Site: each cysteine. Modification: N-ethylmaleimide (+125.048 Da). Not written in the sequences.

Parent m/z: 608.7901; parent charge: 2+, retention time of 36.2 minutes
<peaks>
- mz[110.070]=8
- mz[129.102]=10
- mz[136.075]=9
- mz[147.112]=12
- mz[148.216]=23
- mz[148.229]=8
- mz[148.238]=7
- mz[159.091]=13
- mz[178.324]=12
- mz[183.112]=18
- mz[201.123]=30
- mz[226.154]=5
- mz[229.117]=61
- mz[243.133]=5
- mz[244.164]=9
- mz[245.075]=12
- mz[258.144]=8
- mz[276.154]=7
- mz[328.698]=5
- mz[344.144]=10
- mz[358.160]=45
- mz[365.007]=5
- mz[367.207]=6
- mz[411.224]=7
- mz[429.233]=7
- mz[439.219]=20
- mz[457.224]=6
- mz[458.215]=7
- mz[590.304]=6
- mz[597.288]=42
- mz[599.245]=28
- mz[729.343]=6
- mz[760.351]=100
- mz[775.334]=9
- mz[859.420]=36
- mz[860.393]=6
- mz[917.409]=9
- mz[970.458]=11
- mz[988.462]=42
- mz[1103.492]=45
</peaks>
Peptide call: LDEVYGTYEK - 0.99
Modified residues: none
Theoretical neutral mass: 1215.5659 Da
Precursor error: -0.2 ppm
Cleavages seen: 8 of 9
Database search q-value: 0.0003
Measured neutral mass: 1215.566 Da
Residues the ladder does not order: G6-T7
Fragment annotation:
- 760.351: y6
- 229.117: b2
- 1103.492: y9
- 358.160: b3
- 597.288: y5
- 988.462: y8
- 859.420: y7
- 201.123: a2
- 439.219: y3
- 245.075: int(DE)
- 147.112: y1
- 970.458: y8-H2O
- 129.102: y1-H2O
- 344.144: int(DEV)
- 136.075: imm(Y)
- 258.144: y2-H2O
- 429.233: a4
- 276.154: y2
- 457.224: b4

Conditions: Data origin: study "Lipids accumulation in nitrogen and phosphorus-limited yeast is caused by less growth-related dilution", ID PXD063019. Species listed for the study: Yarrowia lipolytica and Rhodotorula toruloides. Sample conditions: strain: IFO0880; material: cells; method: label-free data-dependent acquisition, Orbitrap Fusion Lumos. The enzyme used for digestion was trypsin. Peptides were fragmented with HCD.